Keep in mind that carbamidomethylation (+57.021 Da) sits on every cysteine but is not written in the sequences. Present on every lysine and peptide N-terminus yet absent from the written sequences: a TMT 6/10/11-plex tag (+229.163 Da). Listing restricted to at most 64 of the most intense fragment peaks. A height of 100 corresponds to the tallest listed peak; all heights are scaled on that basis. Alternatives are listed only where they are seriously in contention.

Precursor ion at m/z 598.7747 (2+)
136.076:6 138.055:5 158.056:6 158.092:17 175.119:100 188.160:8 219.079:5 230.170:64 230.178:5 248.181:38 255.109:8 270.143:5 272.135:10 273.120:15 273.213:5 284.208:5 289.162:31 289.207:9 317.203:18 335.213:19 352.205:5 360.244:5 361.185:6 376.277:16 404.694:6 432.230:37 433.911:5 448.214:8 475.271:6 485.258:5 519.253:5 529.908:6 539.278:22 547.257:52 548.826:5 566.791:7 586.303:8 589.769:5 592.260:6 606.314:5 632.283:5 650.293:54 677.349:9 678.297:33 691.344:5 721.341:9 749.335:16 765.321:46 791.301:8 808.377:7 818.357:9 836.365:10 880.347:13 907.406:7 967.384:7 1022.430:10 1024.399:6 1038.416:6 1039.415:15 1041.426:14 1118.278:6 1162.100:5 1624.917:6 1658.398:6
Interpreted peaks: 158.092 = y1-NH3, 175.119 = y1, 230.170 = intact tag, 272.135 = y2-H2O, 273.120 = y2-NH3, 289.207 = a1, 317.203 = b1, 361.185 = y3, 432.230 = b2, 448.214 = y4, 519.253 = y5, 547.257 = b3, 589.769 = parent-H2O^2+, 632.283 = y6-H2O, 650.293 = y6, 678.297 = b4, 721.341 = a5, 749.335 = b5, 765.321 = y7, 808.377 = a6, 818.357 = b6-H2O, 836.365 = b6, 880.347 = y8, 907.406 = b7, 1022.430 = b8
Potential peptides:
1. SDDMASADR (prob. 99%)
PTMs: only the fixed ones
Formula: C43[13C]4H78N13[15N]O20S
Theoretical neutral mass: 1195.5342 Da
Bond coverage: 8 of 8
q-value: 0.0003
From protein: CaM kinase-like vesicle-associated protein (Camkv, Q63092)
Residues: 379-387
Protein's organism: Rattus norvegicus
Stretches of unproven order: none

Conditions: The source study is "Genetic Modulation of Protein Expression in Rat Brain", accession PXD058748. Species sampled: Rattus norvegicus. Recorded for this sample: material: whole brain. Digestion enzyme: trypsin. Acquisition: HCD on Orbitrap Fusion.